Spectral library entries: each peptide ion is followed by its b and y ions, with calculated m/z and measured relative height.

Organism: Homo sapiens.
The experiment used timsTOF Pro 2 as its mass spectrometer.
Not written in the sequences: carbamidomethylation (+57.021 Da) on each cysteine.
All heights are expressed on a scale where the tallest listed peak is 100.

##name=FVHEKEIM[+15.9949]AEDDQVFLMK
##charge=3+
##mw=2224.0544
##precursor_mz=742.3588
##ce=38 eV
mass/charge|rel. int. %|Annotation
278.153|63.7|y2
615.795|78.4|b10^2
637.374|63.7|y5
641.341|59.8|b5
673.308|95.1|b11^2
770.383|31.4|b6
880.460|24.5|y7
989.966|100.0|y16^2
995.487|53.9|y8
1124.529|37.3|y9
1195.566|47.1|y10
1455.686|49.0|y12

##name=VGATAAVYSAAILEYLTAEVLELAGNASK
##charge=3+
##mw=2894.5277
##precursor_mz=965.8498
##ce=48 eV
mass/charge|rel. int. %|Annotation
471.256|48.2|b6
476.246|59.1|y5
547.283|64.6|y6
570.325|10.9|b7
660.367|8.2|y7
789.410|75.4|y8
820.420|98.2|b9
891.457|44.6|b10
902.494|55.5|y9
962.494|33.6|b11
1001.563|60.9|y10
1130.605|100.0|y11
1188.662|23.6|b13
1201.642|66.4|y12
1302.690|21.8|y13
1317.705|40.9|b14
1480.768|23.6|b15

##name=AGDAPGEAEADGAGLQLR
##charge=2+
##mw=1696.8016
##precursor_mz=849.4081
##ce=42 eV
mass/charge|rel. int. %|Annotation
315.130|85.8|b4
412.183|64.6|b5
416.262|64.6|y3
529.346|91.9|y4
586.367|42.4|y5
598.247|58.6|b7
657.404|57.6|y6
669.284|44.4|b8
714.426|71.7|y7
798.326|55.6|b9
829.453|52.5|y8
869.364|45.5|b10
900.490|86.9|y9
984.391|44.4|b11
1029.532|97.0|y10
1100.569|85.8|y11
1112.449|62.6|b13
1169.471|22.2|b14
1229.612|33.3|y12
1282.555|50.5|b15
1286.634|56.5|y13
1383.686|100.0|y14
1410.613|19.2|b16
1523.697|60.6|b17

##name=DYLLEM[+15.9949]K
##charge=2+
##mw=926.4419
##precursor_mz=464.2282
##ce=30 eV
mass/charge|rel. int. %|Annotation
279.098|22.6|b2
294.148|43.3|y2
423.191|56.1|y3
536.275|36.6|y4
649.359|100.0|y5
812.422|53.0|y6

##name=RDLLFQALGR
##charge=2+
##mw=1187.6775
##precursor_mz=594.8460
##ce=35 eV
mass/charge|rel. int. %|Annotation
272.135|35.7|b2
345.224|46.8|y3
416.262|28.6|y4
498.303|53.2|b4
544.320|48.4|y5
645.372|100.0|b5
691.389|77.8|y6
773.430|51.6|b6
804.473|54.8|y7
844.468|54.8|b7
917.557|42.8|y8
957.552|47.6|b8
1014.573|36.5|b9
1032.584|27.8|y9

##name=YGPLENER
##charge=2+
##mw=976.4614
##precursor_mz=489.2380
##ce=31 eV
mass/charge|rel. int. %|Annotation
221.092|40.6|b2
431.229|34.1|b4
547.247|64.8|y4
560.271|28.1|b5
660.331|100.0|y5
757.384|34.6|y6
814.405|38.9|y7

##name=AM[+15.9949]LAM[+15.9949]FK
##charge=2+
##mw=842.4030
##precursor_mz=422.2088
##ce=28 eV
mass/charge|rel. int. %|Annotation
294.181|41.7|y2
332.164|39.4|b3
441.217|58.3|y3
512.254|100.0|y4
625.338|83.4|y5
772.373|84.2|y6